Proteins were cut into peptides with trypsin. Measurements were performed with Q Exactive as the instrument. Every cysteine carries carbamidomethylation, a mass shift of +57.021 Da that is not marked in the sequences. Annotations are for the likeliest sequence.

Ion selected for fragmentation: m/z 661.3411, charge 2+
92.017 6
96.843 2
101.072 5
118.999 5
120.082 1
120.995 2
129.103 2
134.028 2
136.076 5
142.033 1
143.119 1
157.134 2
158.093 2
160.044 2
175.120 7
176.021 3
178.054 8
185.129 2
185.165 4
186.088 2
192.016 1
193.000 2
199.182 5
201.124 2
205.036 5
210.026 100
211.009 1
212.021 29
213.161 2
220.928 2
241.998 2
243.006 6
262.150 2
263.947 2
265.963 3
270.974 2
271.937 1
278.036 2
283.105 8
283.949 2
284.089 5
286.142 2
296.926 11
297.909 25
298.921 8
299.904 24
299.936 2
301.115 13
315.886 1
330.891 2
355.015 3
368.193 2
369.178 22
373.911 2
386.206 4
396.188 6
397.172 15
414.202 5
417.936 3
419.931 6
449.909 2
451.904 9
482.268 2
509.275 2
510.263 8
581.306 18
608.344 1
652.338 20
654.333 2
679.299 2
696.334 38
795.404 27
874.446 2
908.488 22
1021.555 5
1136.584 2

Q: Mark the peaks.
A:
ion	m/z
y1	175.120
y5	581.306
y6	696.334
y7	795.404
y8	908.488
b2	186.088
b3	301.115
b4	414.202
b3-H2O	283.105
b3-NH3	284.089
b4-H2O	396.188
b4-NH3	397.172
b5-H2O	509.275
b6-H2O	608.344
a1	101.072
a2	158.093
a4	386.206
p-H2O++	652.338
int. GDI	286.142
F immonium	120.082

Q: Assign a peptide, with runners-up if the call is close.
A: QGDILVN(deam)ASTFR - very strong, 99%